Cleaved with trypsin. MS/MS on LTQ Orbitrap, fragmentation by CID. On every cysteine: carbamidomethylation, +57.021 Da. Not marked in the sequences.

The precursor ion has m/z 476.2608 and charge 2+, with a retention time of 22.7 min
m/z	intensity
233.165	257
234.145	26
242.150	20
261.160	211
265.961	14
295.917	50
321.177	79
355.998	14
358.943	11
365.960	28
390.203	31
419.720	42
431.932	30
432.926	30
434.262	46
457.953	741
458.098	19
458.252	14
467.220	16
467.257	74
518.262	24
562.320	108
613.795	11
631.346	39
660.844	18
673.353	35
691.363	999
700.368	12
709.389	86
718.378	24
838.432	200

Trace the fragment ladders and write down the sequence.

At charge 2+, a precursor m/z of 476.2608 gives a neutral mass of 950.507 Da.

y ions, from the C-terminus, starting at water plus a proton (19.018):
y2 234.145: +215.127 = perhaps K + S (order unknown)
y3 321.177: +87.032 = S
y4 434.262: +113.085 = L/I
y5 562.320: +128.058 = Q
y6 691.363: +129.043 = E
y7 838.432: +147.069 = F
Going from the last y ion to the whole peptide (MH+): 113.08 = L/I

b series | from N-terminus | start H+ (1.007):
b2 261.160: +260.153 = perhaps F + L/I (order unknown)
b3 390.203: +129.043 = E
b4 518.262: +128.059 = Q
b5 631.346: +113.084 = L/I
b6 718.378: +87.032 = S
Interval from the last b ion to the full peptide (MH+ less H2O): 215.13 = perhaps K + S (order unknown)

That gives LFEQLS[215.127]; these steps do not settle the rest. I and L are not distinguished.

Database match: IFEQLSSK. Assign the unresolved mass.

SK weighs 215.127, for the gap of 215.127.
The peptide's calculated mass is 950.507 Da.

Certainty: 0.99
Assignments:
- y(2), 234.145
- y(3), 321.177
- y(4), 434.262
- y(5), 562.320
- y(6), 691.363
- y(7), 838.432
- y(7)^2, 419.720
- b(2), 261.160
- b(3), 390.203
- b(4), 518.262
- b(5), 631.346
- b(6), 718.378
- y(6)-H2O, 673.353
- b(6)-H2O, 700.368
- a(2), 233.165
- prec-H2O^2, 467.257
- int. QL, 242.150